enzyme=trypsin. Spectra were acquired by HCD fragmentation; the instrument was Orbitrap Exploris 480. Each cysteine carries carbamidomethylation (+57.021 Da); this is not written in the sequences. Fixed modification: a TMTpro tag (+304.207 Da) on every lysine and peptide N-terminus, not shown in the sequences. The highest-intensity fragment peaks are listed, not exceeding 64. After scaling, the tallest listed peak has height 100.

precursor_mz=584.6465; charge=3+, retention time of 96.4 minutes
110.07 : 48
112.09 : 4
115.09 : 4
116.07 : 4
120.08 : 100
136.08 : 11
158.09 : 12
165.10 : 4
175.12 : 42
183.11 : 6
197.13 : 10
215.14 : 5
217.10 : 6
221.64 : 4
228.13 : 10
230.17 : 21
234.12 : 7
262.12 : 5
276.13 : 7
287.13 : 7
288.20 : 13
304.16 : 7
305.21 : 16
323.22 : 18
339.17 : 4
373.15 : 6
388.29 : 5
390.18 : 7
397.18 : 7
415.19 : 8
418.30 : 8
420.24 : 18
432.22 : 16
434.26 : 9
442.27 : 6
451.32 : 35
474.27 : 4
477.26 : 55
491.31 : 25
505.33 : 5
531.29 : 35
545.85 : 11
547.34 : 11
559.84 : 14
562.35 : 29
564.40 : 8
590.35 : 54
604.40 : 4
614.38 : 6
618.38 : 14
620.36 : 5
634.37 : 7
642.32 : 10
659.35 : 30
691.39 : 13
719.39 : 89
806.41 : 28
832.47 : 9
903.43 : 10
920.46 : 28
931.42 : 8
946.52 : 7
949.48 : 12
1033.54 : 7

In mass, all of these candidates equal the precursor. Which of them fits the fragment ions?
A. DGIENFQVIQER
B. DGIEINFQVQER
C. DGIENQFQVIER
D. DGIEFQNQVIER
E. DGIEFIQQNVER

Option B. A count of matched b and y ions gives 8 for A, 14 for B, 7 for C, 7 for D and 7 for E.

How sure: high, 99%
Annotation: 175.12 -> y1; 304.16 -> y2; 432.22 -> y3; 531.29 -> y4; 659.35 -> y5; 806.41 -> y6; 920.46 -> y7; 1033.54 -> y8; 420.24 -> b1; 477.26 -> b2; 590.35 -> b3; 719.39 -> b4; 832.47 -> b5; 946.52 -> b6; 158.09 -> y1-NH3; 287.13 -> y2-NH3; 415.19 -> y3-NH3; 642.32 -> y5-NH3; 903.43 -> y7-NH3; 562.35 -> a3; 691.39 -> a4; 228.13 -> IN internal; 234.12 -> NF-CO internal; 262.12 -> NF internal; 276.13 -> FQ internal; 390.18 -> NFQ internal; 112.09 -> imm. R-NH3; 120.08 -> imm. F; 305.21 -> intact tag